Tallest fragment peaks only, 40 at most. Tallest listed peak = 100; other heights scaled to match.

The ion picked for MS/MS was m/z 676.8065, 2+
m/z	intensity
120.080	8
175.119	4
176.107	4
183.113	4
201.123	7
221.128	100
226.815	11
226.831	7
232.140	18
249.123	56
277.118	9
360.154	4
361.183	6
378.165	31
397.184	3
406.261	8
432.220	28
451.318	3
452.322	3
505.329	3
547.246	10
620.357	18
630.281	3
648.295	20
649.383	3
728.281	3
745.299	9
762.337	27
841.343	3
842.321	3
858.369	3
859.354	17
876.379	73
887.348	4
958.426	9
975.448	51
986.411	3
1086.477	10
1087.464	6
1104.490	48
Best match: TFEVNNTDAEGR (confident, 99%)
Modifications: none
Theoretical neutral mass: 1351.6004 Da
Mass error: -1.5 ppm
Share of listed intensity explained: 85%
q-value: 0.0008
Protein: Probable cytosol aminopeptidase (pepA, Q6MH10)
Position in protein: 340-351
Species: Bdellovibrio bacteriovorus
Observed mass: 1351.598 Da
What each peak is:
221.128: a(2)
876.379: y(8)
249.123: b(2)
975.448: y(9)
1104.490: y(10)
378.165: b(3)
432.220: y(4)
762.337: y(7)
648.295: y(6)
232.140: y(2)
859.354: y(8)-17
547.246: y(5)
1086.477: y(10)-18
277.118: int. FE
958.426: y(9)-17
120.080: imm F
1087.464: y(10)-17
361.183: y(3)
360.154: b(3)-18
175.119: y(1)
630.281: y(6)-18
858.369: y(8)-18

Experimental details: Digestion protease: trypsin. Instrument of acquisition: Orbitrap Fusion Lumos.